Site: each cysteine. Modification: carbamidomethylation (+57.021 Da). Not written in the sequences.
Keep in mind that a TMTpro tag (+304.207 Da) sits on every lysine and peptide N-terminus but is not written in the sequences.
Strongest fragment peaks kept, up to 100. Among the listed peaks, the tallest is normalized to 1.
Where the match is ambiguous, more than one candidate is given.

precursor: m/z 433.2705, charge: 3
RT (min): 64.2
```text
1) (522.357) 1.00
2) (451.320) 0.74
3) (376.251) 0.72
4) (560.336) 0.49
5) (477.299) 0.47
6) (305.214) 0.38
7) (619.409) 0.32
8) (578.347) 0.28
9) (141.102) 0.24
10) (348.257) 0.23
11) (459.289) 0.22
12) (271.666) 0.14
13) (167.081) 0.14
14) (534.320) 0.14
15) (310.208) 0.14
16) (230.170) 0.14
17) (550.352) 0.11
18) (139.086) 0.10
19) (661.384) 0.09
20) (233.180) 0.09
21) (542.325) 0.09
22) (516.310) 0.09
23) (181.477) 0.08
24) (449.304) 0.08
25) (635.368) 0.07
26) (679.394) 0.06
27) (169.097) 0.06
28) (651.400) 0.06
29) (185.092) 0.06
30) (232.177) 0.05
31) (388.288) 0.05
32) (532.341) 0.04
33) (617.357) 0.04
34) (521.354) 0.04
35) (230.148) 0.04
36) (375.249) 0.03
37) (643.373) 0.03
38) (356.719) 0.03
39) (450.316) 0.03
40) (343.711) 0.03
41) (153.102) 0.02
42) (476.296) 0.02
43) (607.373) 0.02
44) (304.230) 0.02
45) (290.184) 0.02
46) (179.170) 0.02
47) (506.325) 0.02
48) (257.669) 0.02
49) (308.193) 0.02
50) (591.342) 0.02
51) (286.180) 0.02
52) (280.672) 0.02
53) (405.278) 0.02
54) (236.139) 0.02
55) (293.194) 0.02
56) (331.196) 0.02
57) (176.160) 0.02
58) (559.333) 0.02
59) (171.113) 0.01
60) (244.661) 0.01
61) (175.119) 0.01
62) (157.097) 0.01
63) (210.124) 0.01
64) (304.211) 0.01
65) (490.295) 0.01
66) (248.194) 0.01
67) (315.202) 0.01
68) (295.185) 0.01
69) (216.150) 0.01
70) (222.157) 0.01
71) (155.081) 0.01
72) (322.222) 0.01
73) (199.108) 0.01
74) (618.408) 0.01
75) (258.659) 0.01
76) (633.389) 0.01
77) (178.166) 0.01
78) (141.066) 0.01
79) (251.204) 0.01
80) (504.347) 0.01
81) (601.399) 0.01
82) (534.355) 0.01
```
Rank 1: ATTTPAK
Est. probability: 0.95
PTMs: only the fixed ones; Chemical formula: C45[13C]14H102N10[15N]4O17; Matched intensity: 73%; Bond coverage: 6 of 6; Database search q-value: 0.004; Neutral mass: 1296.790 Da; Order taken from the database: none
Ions assigned: 451.320 y1 | 522.357 y2 | 619.409 y3 | 310.208 y3^2 | 376.251 b1 | 477.299 b2 | 578.347 b3 | 679.394 b4 | 504.347 y2-H2O | 601.399 y3-H2O | 459.289 b2-H2O | 560.336 b3-H2O | 661.384 b4-H2O | 348.257 a1 | 449.304 a2 | 550.352 a3 | 651.400 a4 | 141.102 internal PA-CO | 169.097 internal PA | 171.113 internal TP-CO | 199.108 internal TP | 305.214 cleaved tag

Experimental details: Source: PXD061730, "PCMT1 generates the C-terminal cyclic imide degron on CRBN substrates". The study's record names Homo sapiens and Mus musculus. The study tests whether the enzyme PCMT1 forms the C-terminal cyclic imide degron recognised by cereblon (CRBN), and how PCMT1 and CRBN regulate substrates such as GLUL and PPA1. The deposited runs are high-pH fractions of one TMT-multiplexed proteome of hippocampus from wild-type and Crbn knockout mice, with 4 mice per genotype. Sample conditions: run type: fraction series; material: hippocampus; tmt channels: wild type and Crbn knockout mice (4 each); fraction: 10. The sample was digested using trypsin. Instrument and fragmentation method: Orbitrap Eclipse, HCD.